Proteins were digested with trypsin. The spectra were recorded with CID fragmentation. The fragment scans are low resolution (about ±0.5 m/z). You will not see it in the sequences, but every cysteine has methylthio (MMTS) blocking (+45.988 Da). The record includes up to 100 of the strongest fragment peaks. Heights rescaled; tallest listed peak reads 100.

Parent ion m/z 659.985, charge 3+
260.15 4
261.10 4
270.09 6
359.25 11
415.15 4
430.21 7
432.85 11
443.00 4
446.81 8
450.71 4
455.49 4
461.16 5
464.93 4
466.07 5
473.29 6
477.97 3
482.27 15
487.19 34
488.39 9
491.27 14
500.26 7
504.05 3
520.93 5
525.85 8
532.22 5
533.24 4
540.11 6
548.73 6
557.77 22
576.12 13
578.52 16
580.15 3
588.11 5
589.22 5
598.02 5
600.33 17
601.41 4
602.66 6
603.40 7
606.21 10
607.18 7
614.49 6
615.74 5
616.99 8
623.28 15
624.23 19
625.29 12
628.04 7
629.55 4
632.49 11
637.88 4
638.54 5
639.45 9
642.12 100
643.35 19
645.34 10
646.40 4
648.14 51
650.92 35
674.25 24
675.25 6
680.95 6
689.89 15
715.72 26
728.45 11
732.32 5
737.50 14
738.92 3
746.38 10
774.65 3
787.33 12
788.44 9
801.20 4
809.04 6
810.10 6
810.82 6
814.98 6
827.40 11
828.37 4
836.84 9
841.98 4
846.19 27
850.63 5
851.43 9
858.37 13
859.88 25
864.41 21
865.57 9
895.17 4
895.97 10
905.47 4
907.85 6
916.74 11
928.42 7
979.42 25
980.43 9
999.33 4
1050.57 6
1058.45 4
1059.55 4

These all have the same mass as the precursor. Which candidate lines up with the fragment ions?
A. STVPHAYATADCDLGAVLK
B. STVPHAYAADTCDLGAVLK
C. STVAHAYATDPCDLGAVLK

Best fit: A
The b and y ion matches total 28 for A, 21 for B and 21 for C.

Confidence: confident, 99%
Peaks accounted for: y5 = 487.19 | y16^2 = 846.19 | b17^2 = 859.88 | y9 = 979.42 | b11^2 = 557.77 | y8 = 864.41 | y6 = 600.33 | b13^2 = 689.89 | b12-H2O^2 = 623.28 | b14-H2O^2 = 737.50 | b10-H2O^2 = 491.27 | b12^2 = 632.49 | y3 = 359.25 | b8 = 827.40 | b18^2 = 916.74 | y8^2 = 432.85 | b14^2 = 746.38 | y9+i = 980.43 | y5+i = 488.39 | y8+i = 865.57 | y10^2 = 525.85 | b9 = 928.42 | b10^2 = 500.26 | y4 = 430.21 | b3-H2O = 270.09 | y6+i = 601.41 | b8+i = 828.37